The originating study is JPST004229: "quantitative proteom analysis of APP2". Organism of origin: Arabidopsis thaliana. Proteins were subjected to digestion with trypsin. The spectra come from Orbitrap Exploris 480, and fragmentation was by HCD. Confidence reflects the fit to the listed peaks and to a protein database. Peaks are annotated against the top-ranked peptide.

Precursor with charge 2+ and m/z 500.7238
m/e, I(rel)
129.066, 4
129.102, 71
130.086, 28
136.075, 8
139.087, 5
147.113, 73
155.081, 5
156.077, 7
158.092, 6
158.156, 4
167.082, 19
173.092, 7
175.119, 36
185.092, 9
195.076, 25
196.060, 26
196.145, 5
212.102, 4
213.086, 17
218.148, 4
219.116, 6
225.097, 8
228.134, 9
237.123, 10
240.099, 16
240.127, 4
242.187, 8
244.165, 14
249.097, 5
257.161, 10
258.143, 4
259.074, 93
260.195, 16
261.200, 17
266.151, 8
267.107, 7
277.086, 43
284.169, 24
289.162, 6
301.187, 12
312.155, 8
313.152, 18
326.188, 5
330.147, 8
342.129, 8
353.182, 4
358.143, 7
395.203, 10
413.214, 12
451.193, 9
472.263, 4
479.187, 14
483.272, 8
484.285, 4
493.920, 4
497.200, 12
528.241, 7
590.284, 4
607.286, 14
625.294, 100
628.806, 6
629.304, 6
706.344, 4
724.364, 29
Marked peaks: [(147.113, "y(1)+"), (284.169, "y(2)+"), (413.214, "y(3)+"), (528.241, "y(4)+"), (625.294, "y(5)+"), (313.152, "y(5)++"), (724.364, "y(6)+"), (277.086, "b(2)+"), (129.102, "y(1)-H2O+"), (130.086, "y(1)-NH3+"), (395.203, "y(3)-H2O+"), (607.286, "y(5)-H2O+"), (213.086, "b(2)-CH4SO+"), (259.074, "b(2)-H2O+"), (312.155, "b(3)-CH4SO+"), (358.143, "b(3)-H2O+"), (249.097, "int. EH-H2O"), (267.107, "int. EH"), (342.129, "int. PDE"), (479.187, "int. PDEH")]
Ranking:
1. EM[Oxidation]VPDEHK 0.99
Mods: oxidation on M2
Calculated mass: 999.4331 Da
Mass error: -0.1 ppm
Cleavages seen: 6 of 7
Order taken from the database: E1-M2